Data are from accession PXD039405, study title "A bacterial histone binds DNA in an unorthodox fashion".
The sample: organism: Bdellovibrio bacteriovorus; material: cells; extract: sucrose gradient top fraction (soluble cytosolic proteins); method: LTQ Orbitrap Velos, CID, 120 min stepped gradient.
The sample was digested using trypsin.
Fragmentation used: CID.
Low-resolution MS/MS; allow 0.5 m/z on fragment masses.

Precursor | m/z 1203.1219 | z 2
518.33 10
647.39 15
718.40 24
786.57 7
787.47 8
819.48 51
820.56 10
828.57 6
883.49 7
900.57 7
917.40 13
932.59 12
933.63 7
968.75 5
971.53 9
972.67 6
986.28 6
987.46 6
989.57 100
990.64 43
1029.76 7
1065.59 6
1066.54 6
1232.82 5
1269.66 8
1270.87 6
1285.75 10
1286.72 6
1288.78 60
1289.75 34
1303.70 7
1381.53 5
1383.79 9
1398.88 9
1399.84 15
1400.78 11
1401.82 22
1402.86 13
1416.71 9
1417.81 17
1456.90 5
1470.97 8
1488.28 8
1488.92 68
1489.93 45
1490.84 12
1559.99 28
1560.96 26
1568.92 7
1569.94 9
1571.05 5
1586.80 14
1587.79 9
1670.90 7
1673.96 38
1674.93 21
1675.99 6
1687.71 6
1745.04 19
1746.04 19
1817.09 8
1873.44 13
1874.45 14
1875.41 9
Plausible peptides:
1. ISFNAGAANASIDALGLTAENVGTK (0.99)
PTMs: none | Elemental formula: C103H169N29O37 | Theoretical neutral mass: 2404.2234 Da | Precursor error: +2.4 ppm | Precursor neutral mass: 2404.229 Da
Peak labels:
518.33	y5+
647.39	y6+
718.40	y7+
819.48	y8+
932.59	y9+
989.57	y10+
1288.78	y13+
1401.82	y14+
1488.92	y15+
1559.99	y16+
1673.96	y17+
1745.04	y18+
1029.76	y22++
917.40	b10+
1232.82	b13+
1303.70	b14+
1416.71	b15+
1586.80	b17+
971.53	y10-H2O+
1383.79	y14-H2O+
900.57	b10-NH3+
1285.75	b14-H2O+
1399.84	b15-NH3+
1456.90	b16-NH3+
1568.92	b17-H2O+
1569.94	b17-NH3+
1670.90	b18-NH3+
820.56	y8+ iso1
933.63	y9+ iso1
990.64	y10+ iso1
1289.75	y13+ iso1
1400.78	b15-NH3+ iso1
1402.86	y14+ iso1
1489.93	y15+ iso1
1560.96	y16+ iso1
1571.05	b17-NH3+ iso1
1587.79	b17+ iso1
1674.93	y17+ iso1
1746.04	y18+ iso1